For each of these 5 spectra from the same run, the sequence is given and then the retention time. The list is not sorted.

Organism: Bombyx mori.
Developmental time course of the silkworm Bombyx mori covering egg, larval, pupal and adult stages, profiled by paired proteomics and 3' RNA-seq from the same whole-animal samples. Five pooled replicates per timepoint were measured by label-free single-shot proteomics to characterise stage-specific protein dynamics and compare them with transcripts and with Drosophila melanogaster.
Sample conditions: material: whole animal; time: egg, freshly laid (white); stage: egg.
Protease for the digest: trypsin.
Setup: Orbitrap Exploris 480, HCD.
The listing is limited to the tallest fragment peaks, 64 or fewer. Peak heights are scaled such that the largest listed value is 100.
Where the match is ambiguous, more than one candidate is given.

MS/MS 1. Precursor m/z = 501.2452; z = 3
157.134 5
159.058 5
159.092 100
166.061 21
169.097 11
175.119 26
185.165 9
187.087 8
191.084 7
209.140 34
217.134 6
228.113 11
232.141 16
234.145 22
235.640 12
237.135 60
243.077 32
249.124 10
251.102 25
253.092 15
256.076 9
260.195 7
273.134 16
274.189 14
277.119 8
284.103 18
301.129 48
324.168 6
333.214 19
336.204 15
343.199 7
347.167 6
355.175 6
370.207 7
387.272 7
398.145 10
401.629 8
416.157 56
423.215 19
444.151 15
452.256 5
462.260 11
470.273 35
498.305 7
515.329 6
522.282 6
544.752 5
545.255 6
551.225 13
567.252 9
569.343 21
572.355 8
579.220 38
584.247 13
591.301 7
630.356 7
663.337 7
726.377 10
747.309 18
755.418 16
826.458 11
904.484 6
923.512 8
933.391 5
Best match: YHDYPAWVHVSK
ID confidence: 99%
Fragment ions:
- imm W, 159.092
- int(PA), 169.097
- int(VH-CO), 209.140
- y2, 234.145
- y4++, 235.640
- int(VH), 237.135
- int(HD), 253.092
- a2, 273.134
- b2, 301.129
- int(HVS), 324.168
- y3, 333.214
- int(VHV), 336.204
- int(PAW), 355.175
- b3-H2O, 398.145
- b3, 416.157
- int(WVH), 423.215
- y8++, 462.260
- y4, 470.273
- int(WVHV), 522.282
- a4, 551.225
- y5, 569.343
- b4, 579.220
- int(PAWVH), 591.301
- b6, 747.309
- y6, 755.418
- y7, 826.458
- y8, 923.512
- b7, 933.391
RT (min): 58.3

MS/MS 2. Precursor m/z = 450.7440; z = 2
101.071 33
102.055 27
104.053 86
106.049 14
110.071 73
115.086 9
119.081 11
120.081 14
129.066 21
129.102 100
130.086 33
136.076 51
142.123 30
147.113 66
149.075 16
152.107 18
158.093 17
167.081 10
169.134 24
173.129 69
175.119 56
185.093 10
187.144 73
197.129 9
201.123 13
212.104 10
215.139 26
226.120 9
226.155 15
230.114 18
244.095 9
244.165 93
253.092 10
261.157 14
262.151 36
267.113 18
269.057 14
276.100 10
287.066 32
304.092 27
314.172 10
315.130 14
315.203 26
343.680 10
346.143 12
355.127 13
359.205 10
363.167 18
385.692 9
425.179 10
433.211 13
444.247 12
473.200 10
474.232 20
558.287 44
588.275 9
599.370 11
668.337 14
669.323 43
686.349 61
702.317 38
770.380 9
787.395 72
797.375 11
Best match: LTQNEAPK
ID confidence: 99%
Fragment ions:
- imm Q, 101.071
- imm E, 102.055
- y1-H2O, 129.102
- y1-NH3, 130.086
- y1, 147.113
- a2, 187.144
- b2-H2O, 197.129
- b2, 215.139
- y2-H2O, 226.155
- y2, 244.165
- int(NEA), 315.130
- y3, 315.203
- y6++, 343.680
- y7-NH3++, 385.692
- y4, 444.247
- int(TQNE), 473.200
- y5, 558.287
- y6-H2O, 668.337
- y6-NH3, 669.323
- y6, 686.349
- y7, 787.395
RT (min): 20.9

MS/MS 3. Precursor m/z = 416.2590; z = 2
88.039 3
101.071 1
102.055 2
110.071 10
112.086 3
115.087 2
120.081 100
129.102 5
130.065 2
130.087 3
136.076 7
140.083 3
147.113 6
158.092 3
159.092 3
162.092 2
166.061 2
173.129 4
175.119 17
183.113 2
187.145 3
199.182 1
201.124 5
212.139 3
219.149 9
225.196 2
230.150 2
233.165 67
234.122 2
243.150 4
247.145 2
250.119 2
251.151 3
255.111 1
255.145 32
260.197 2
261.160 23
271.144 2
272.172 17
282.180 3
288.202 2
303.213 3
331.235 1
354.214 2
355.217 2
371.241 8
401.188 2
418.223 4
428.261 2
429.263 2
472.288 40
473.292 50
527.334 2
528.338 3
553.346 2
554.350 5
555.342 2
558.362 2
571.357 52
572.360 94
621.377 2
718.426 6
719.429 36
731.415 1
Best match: LFVTVPR
ID confidence: 99%
Fragment ions:
- imm R-NH3, 112.086
- imm F, 120.081
- y1-NH3, 158.092
- int(VT-CO), 173.129
- y1, 175.119
- int(VT-H2O), 183.113
- int(VT), 201.124
- int(FV-CO), 219.149
- a2, 233.165
- b2-H2O, 243.150
- int(FV), 247.145
- y2-NH3, 255.145
- b2, 261.160
- y2, 272.172
- y3-NH3, 354.214
- y3, 371.241
- y4, 472.288
- y5-H2O, 553.346
- y5, 571.357
- y6, 718.426
RT (min): 76.0

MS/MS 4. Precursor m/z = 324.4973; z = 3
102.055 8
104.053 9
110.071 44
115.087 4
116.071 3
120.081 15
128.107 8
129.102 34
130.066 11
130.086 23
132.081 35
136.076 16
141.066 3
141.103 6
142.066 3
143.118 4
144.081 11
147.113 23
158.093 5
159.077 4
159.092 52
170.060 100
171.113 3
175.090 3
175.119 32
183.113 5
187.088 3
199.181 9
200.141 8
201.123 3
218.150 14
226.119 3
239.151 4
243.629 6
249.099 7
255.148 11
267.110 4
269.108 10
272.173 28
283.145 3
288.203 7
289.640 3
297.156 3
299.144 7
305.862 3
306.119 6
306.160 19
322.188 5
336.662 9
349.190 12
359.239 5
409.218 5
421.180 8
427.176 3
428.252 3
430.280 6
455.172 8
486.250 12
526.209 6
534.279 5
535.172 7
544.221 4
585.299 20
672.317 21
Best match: WLGEHMAK
ID confidence: 99%
Fragment ions:
- imm E, 102.055
- imm M, 104.053
- imm H, 110.071
- y1-H2O, 129.102
- y1-NH3, 130.086
- y1, 147.113
- imm W, 159.092
- y2-H2O, 200.141
- y2-NH3, 201.123
- y2, 218.150
- y4++, 243.629
- a2, 272.173
- y5-H2O++, 299.144
- y6++, 336.662
- y3, 349.190
- int(GEHM), 455.172
- y4, 486.250
- y6, 672.317
RT (min): 44.9

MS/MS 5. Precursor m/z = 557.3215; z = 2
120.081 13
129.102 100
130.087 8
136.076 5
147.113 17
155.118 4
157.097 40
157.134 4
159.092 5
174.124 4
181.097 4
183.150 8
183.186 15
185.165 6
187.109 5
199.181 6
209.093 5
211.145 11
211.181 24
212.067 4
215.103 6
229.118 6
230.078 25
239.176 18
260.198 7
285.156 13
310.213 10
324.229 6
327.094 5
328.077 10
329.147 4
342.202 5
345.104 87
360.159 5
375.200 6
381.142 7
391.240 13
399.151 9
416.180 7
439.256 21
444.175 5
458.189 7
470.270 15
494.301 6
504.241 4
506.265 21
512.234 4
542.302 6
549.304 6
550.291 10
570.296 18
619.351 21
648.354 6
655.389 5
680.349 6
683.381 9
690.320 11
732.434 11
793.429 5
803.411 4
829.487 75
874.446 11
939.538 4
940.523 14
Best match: GVQPLLDMLK
ID confidence: 99%
Fragment ions:
- a2, 129.102
- y1-NH3, 130.087
- y1, 147.113
- b2, 157.097
- int(PL-CO), 183.150
- int(PL), 211.145
- int(LD), 229.118
- y2, 260.198
- b3, 285.156
- int(LLD), 342.202
- int(LDM), 360.159
- y3, 391.240
- int(PLLD), 439.256
- y8-H2O++, 470.270
- y4, 506.265
- int(PLLDM), 570.296
- y5, 619.351
- int(PLLDML), 683.381
- y6, 732.434
- y7, 829.487
- y8-H2O, 939.538
- y8-NH3, 940.523
Another precursor seems to contribute: LIPVWENNK (2+, m/z 556.81): b3 324.229, y3 375.200, y4 504.241, y5 690.320
RT (min): 104.5